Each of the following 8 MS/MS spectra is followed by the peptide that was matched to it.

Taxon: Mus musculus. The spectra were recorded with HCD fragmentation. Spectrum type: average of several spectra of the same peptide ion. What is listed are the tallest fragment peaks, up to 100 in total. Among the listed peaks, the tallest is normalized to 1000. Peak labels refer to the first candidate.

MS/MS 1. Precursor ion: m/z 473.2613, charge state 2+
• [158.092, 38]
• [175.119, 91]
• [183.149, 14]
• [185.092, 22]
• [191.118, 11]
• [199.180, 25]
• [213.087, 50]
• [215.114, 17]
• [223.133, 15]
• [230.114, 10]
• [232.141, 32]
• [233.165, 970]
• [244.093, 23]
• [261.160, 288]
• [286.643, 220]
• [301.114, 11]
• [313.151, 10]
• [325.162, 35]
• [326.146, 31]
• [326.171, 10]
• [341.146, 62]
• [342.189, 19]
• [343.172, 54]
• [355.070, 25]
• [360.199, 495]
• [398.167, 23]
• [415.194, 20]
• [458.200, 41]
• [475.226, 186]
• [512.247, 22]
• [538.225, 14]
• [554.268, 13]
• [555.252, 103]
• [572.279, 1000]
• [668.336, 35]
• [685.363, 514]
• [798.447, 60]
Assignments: y1 175.119 | y2 232.141 | y3 360.199 | y4 475.226 | y5 572.279 | y5++ 286.643 | y6 685.363 | y7 798.447 | b2 261.160 | y1-NH3 158.092 | y2-NH3 215.114 | y3-H2O 342.189 | y4-NH3 458.200 | y5-H2O 554.268 | y5-NH3 555.252 | y6-NH3 668.336 | a2 233.165 | internal PD-CO 185.092 | internal PD 213.087 | internal DQ 244.093 | internal DQG 301.114 | internal LPD 326.171 | internal PDQ 341.146 | internal PDQG 398.167
Possible identities:
#1 FILPDQGR, probability 99%
Bonds covered: 7 of 7

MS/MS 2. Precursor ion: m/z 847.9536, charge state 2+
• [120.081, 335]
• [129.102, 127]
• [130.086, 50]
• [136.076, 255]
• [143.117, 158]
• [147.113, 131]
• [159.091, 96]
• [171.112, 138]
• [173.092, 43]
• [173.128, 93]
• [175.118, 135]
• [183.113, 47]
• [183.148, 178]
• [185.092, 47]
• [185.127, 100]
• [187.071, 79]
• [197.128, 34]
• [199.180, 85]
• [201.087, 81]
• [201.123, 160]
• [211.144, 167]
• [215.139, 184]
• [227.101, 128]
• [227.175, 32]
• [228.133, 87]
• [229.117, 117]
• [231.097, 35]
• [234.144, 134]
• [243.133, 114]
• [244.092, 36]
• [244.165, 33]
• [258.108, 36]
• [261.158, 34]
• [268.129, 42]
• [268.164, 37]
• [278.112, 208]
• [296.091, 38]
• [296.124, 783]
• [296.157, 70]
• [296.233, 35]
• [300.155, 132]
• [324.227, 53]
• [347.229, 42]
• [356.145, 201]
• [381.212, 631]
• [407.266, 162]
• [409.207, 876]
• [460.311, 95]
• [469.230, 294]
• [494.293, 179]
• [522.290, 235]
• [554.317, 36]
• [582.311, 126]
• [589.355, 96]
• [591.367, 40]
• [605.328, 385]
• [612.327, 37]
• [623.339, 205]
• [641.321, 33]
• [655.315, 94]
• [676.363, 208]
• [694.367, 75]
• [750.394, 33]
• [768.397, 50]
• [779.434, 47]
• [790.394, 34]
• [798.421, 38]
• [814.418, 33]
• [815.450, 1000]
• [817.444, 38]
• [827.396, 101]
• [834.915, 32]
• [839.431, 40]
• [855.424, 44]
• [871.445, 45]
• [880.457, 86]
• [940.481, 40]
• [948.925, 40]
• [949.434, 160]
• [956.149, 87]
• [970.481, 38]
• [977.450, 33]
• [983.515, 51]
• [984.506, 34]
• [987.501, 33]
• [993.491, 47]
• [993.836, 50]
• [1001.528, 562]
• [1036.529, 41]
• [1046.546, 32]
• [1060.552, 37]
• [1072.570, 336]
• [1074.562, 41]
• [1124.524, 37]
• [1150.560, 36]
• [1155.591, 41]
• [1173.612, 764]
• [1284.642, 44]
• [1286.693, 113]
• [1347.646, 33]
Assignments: y1 147.113 | y2 234.144 | y3 347.229 | y4 460.311 | y5 589.355 | y7 815.450 | y8 1001.528 | y9 1072.570 | y10 1173.612 | y11 1286.693 | b3 296.124 | b4 409.207 | b5 522.290 | b6 623.339 | b8 880.457 | y1-H2O 129.102 | y1-NH3 130.086 | y7-NH3 798.421 | y8-H2O 983.515 | y8-NH3 984.506 | y10-H2O 1155.591 | b3-H2O 278.112 | b6-H2O 605.328 | b7-H2O 676.363 | a3 268.129 | a4 381.212 | a5 494.293 | precursor-NH3++ 839.431 | internal TA 173.092 | internal IS-CO 173.128 | internal IS-H2O 183.113 | internal PL-CO 183.148 | internal SP 185.092 | internal IT-H2O 197.128 | internal LI-CO 199.180 | internal IS 201.123 | internal PL 211.144 | internal IT 215.139 | internal PE 227.101 | internal LI 227.175 | internal EL 243.133 | internal PLI 324.227 | internal PEE 356.145 | internal PEEL 469.230 | internal PEELI 582.311 | immonium W 159.091
Possible identities:
#1 Q[-17.0265]SPLITAWPEELISK, probability 99%
Bonds covered: 11 of 14 | From protein: GDH/6PGL endoplasmic bifunctional protein (H6pd, Q8CFX1)

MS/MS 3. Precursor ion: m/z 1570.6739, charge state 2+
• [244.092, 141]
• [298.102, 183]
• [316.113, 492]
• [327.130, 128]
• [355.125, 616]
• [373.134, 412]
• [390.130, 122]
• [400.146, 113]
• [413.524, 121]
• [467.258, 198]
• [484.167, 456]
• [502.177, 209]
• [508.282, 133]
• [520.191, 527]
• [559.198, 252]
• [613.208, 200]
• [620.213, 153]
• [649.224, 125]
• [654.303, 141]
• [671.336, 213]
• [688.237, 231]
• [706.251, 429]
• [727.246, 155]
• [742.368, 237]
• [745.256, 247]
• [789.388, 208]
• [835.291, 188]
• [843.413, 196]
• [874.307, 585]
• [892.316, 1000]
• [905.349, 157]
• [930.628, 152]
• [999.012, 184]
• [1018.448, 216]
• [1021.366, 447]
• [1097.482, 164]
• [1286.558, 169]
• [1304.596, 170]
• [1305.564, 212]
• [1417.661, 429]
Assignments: y5 520.191 | y6 649.224 | y7 706.251 | y8 835.291 | y9 892.316 | y10 1021.366 | b7 671.336 | b8 742.368 | b9 843.413 | b13 1304.596 | b14 1417.661 | y3-H2O 316.113 | y4-H2O 373.134 | y5-H2O 502.177 | y7-H2O 688.237 | y9-H2O 874.307 | b5-H2O 467.258 | b7-NH3 654.303 | b13-H2O 1286.558 | internal GEG 244.092 | internal MEE 390.130
Possible identities:
#1 AVNSLGEATC[+57.0215]TAELIVETMEEGEGEEGGEE, probability 90%
Bonds covered: 11 of 29 | From protein: Myosin light chain kinase, smooth muscle (Mylk, Q6PDN3)

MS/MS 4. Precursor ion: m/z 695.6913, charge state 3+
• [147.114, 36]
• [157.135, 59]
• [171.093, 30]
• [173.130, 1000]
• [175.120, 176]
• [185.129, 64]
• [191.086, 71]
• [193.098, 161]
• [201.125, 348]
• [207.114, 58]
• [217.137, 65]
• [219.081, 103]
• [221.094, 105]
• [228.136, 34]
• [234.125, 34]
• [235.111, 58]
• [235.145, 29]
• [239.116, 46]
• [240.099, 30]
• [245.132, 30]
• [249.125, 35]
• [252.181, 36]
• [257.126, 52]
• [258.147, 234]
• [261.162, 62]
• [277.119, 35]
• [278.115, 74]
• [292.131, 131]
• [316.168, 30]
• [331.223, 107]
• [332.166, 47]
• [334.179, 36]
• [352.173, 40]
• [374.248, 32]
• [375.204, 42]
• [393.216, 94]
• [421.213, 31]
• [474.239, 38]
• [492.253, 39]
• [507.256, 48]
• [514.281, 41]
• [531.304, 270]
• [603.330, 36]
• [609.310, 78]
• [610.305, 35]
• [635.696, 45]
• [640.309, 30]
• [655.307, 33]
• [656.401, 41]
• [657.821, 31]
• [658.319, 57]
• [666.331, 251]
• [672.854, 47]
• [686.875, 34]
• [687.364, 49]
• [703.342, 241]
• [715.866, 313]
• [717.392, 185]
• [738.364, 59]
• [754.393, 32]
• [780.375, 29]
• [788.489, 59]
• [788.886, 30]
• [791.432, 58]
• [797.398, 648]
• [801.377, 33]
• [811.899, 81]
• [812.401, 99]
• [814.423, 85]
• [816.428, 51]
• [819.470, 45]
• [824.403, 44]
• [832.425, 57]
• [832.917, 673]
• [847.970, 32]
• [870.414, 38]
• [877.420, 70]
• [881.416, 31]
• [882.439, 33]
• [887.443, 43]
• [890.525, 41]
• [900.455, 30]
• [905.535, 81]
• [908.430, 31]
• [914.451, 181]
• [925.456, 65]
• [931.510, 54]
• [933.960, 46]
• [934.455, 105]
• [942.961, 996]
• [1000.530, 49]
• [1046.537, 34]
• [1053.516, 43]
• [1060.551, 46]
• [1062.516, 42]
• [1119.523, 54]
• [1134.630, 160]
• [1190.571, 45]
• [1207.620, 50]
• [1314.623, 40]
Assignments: y1 147.114 | y9++ 609.310 | y10++ 666.331 | y11++ 715.866 | y12++ 797.398 | y14++ 942.961 | b2 201.125 | y10-NH3 1314.623 | y10-NH3++ 657.821 | y12-NH3++ 788.886 | y14-H2O++ 933.960 | y14-NH3++ 934.455 | a2 173.130 | internal FP-CO 217.137 | internal FP 245.132
Possible identities:
#1 SIYKYVNHWKDFPYPK, probability 90%
Bonds covered: 6 of 15 | From protein: Maestro heat-like repeat-containing protein family member 2B (Mroh2b, Q7M6Y6)

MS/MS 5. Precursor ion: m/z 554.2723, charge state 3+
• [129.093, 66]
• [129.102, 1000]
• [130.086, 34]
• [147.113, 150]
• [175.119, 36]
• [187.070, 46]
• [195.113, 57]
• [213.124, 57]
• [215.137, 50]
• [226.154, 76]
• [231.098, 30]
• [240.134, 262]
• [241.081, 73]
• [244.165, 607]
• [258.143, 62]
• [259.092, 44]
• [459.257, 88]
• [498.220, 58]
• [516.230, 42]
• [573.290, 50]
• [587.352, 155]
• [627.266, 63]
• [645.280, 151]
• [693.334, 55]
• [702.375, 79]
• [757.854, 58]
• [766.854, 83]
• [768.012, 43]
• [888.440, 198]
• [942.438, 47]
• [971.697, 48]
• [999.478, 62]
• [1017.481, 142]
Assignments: y1 147.113 | y2 244.165 | y4 459.257 | y5 587.352 | y6 702.375 | y8 888.440 | y9 1017.481 | y10++ 573.290 | y13++ 766.854 | b2 258.143 | b4 516.230 | b13++ 757.854 | y1-H2O 129.102 | y1-NH3 130.086 | y2-H2O 226.154 | y9-H2O 999.478 | y12-H2O++ 693.334 | b2-H2O 240.134 | b4-H2O 498.220 | internal EG 187.070 | internal EE-CO 231.098 | internal EE-H2O 241.081 | internal EE 259.092
Possible identities:
#1 KEEEKEGEDKSQPK, probability 99%
Bonds covered: 10 of 13 | From protein: Protein phosphatase 1 regulatory subunit 12A (Ppp1r12a, Q9DBR7)

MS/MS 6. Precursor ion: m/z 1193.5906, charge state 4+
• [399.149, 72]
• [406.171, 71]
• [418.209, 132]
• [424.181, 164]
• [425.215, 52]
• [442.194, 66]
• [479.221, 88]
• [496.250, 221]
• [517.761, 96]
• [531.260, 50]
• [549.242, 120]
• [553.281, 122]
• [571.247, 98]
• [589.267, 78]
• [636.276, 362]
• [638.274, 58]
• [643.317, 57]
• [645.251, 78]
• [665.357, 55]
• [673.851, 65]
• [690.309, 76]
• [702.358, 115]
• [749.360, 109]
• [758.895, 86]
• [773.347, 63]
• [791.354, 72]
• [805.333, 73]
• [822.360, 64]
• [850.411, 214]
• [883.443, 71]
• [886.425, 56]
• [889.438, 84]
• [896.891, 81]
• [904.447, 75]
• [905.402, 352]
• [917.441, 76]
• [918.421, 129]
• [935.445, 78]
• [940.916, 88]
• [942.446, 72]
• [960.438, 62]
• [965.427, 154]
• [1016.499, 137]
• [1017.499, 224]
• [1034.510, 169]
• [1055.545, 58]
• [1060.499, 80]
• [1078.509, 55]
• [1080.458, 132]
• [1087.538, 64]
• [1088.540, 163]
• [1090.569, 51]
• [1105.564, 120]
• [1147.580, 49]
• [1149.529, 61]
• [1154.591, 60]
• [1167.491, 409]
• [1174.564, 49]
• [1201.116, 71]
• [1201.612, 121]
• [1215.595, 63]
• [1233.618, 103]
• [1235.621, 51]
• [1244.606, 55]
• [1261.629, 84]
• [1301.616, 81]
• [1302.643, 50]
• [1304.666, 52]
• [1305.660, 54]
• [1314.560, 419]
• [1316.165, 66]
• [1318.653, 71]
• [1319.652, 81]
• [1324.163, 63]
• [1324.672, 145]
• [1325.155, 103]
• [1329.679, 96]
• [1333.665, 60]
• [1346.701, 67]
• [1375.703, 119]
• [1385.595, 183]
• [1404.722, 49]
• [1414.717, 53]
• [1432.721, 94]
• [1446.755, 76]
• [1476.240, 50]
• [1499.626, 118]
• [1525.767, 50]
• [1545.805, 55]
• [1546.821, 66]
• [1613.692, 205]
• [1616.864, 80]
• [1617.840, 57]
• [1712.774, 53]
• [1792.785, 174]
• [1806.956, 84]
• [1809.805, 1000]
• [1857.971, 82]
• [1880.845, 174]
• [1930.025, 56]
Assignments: y3 418.209 | y4 549.242 | y5 636.276 | y6 749.360 | y7 850.411 | y8 965.427 | y9 1080.458 | y10 1167.491 | y11 1314.560 | y12 1385.595 | y13 1499.626 | y14 1613.692 | y15 1712.774 | y16 1809.805 | y16++ 905.402 | y17 1880.845 | y17++ 940.916 | b7 822.360 | b8 935.445 | b9 1034.510 | b10 1105.564 | b11 1233.618 | b12 1346.701 | b23++ 1201.116 | y16-NH3 1792.785 | y16-NH3++ 896.891 | b4-NH3 442.194 | b5-NH3 589.267 | b6-NH3 690.309 | b7-NH3 805.333 | b8-H2O 917.441 | b8-NH3 918.421 | b9-H2O 1016.499 | b9-NH3 1017.499 | b10-H2O 1087.538 | b10-NH3 1088.540 | b11-H2O 1215.595 | b12-NH3 1329.679 | b18-NH3 1857.971 | b25-H2O++ 1324.163 | b25-NH3++ 1324.672 | internal PDGE 399.149 | internal PVNN 425.215 | internal PVNNA 496.250 | internal PVNNAF 643.317 | b23++ iso1 1201.612 | b25-NH3++ iso1 1325.155
Possible identities:
#1 QQTTFTDLVAQLGLASSLKPDGEYTLLAPVNNAFSDDTLSMDQR, probability 99%
Bonds covered: 22 of 43 | From protein: Periostin (Postn, Q62009)

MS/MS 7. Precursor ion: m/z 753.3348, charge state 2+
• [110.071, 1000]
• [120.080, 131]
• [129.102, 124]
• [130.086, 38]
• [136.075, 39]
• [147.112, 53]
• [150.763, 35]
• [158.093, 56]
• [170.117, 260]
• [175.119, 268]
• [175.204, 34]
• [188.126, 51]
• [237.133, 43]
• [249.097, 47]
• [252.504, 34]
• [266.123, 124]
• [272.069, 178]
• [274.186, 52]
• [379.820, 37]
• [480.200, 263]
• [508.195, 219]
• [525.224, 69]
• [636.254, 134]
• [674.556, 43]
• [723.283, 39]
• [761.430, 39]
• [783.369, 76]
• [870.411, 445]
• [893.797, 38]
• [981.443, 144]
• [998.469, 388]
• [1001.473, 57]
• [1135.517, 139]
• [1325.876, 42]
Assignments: y1 175.119 | y7 870.411 | y8 998.469 | y9 1135.517 | b2 272.069 | b4 508.195 | b5 636.254 | b6 723.283 | y1-NH3 158.093 | y8-NH3 981.443 | a4 480.200 | internal VH 237.133 | internal HQ 266.123 | internal C[+57.0215]VHQ 525.224 | immonium H 110.071 | immonium F 120.080
Possible identities:
#1 Q[-17.0265]C[+57.0215]VHQSC[+57.0215]FTSLR, probability 99%
Bonds covered: 6 of 11 | From protein: Microfibrillar-associated protein 5 (Mfap5, Q9QZJ6)

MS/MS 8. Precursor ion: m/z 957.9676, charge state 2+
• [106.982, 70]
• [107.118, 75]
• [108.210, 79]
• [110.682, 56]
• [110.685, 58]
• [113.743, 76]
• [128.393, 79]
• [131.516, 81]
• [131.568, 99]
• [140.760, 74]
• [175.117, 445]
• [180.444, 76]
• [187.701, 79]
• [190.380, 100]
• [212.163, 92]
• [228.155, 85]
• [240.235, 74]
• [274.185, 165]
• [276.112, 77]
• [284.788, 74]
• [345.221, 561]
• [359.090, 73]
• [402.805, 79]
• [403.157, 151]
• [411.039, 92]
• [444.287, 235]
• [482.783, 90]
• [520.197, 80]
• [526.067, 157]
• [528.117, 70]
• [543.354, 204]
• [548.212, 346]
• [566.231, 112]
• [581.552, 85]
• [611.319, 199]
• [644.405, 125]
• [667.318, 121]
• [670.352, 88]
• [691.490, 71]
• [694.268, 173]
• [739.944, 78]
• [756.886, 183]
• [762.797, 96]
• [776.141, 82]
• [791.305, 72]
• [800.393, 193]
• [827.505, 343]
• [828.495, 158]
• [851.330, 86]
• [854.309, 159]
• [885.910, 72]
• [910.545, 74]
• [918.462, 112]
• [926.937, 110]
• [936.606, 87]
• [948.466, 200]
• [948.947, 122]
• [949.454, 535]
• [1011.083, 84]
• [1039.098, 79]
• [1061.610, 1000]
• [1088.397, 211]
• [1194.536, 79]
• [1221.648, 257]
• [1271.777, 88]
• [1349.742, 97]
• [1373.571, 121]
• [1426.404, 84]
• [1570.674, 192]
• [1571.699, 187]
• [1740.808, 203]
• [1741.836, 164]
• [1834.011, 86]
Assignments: y1 175.117 | y2 274.185 | y3 345.221 | y4 444.287 | y5 543.354 | y8 827.505 | y9++ 482.783 | y10 1061.610 | y11 1221.648 | y11++ 611.319 | y13++ 756.886 | y14++ 800.393 | b4 403.157 | b5 566.231 | b6 694.268 | b7 854.309 | b9 1088.397 | b14 1570.674 | b16 1740.808 | b5-H2O 548.212 | precursor-H2O++ 948.947 | precursor-NH3++ 949.454 | y8 iso1 828.495 | b14 iso1 1571.699 | b16 iso1 1741.836
Possible identities:
#1 Q[-17.0265]GFSYQC[+57.0215]PHGQVVVAVR, probability 99%
Bonds covered: 12 of 16 | From protein: Dermatopontin (Dpt, Q9QZZ6)